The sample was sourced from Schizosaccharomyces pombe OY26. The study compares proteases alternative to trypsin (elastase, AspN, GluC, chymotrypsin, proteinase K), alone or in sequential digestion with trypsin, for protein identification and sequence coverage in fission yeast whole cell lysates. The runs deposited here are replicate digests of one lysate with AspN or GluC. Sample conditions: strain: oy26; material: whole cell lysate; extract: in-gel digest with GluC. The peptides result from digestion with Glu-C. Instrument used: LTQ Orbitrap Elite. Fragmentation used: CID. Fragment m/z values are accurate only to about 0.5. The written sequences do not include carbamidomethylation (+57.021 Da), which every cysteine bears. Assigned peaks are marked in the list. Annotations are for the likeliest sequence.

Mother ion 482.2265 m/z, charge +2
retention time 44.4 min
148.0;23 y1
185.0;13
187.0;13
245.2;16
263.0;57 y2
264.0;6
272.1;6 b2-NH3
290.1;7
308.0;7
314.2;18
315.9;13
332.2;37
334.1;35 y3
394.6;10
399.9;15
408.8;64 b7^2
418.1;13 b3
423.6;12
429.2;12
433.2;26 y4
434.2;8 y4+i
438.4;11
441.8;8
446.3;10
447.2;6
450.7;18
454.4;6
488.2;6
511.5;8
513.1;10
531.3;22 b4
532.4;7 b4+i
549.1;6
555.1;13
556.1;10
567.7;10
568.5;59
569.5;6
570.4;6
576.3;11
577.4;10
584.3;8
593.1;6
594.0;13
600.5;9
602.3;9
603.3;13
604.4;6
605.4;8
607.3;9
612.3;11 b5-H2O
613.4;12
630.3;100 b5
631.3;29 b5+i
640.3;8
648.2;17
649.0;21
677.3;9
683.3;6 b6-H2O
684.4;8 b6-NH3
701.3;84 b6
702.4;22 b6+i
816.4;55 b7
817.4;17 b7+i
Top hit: CKELVADE
Match confidence: almost certain, 99%
Modifications: only the fixed ones; Molecular formula: C39H66N10O16S; Error: +0.6 ppm; Matched intensity: 53%; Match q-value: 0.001; Source protein: Acetyl-CoA carboxylase (cut6, P78820); Residues: 1580-1587; Species: Schizosaccharomyces pombe; Precursor neutral mass: 962.438 Da; Order taken from the database: C1-E3